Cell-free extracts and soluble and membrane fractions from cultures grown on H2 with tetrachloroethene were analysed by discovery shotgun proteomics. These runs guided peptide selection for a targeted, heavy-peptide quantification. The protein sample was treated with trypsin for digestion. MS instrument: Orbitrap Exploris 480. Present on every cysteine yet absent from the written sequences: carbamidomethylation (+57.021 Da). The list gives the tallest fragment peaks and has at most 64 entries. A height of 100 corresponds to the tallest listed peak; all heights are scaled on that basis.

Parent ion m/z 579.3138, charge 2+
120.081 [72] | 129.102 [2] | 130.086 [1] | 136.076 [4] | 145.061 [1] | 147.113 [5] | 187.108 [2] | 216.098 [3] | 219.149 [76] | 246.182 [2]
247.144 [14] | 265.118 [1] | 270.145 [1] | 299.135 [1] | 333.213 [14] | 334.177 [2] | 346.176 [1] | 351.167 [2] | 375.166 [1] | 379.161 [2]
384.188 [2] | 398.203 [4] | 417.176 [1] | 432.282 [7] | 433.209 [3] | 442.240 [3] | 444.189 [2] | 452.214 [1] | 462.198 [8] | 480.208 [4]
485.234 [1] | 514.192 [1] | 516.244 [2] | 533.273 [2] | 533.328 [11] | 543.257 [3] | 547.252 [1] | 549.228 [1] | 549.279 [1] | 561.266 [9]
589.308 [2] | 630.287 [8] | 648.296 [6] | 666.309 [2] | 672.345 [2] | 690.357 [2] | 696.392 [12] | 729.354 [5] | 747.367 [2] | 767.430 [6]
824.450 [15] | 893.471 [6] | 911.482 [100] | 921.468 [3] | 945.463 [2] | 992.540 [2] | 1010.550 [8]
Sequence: FVSGAYTVSVK
Match confidence: 99%
Other contenders: none
Mods: none | Precursor error: +0.2 ppm | Explained intensity: 80% | Cleavages seen: 10 of 10 | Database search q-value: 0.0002
Annotation: 120.081 (Imm-F) | 129.102 (y1-H2O) | 130.086 (y1-NH3) | 136.076 (Imm-Y) | 145.061 (int SG) | 147.113 (y1) | 187.108 (int VS) | 216.098 (int SGA) | 219.149 (a2) | 246.182 (y2) | 247.144 (b2) | 265.118 (int YT) | 333.213 (y3) | 334.177 (b3) | 379.161 (int SGAY) | 432.282 (y4) | 533.328 (y5) | 696.392 (y6) | 767.430 (y7) | 824.450 (y8) | 893.471 (y9-H2O) | 911.482 (y9) | 992.540 (y10-H2O) | 1010.550 (y10)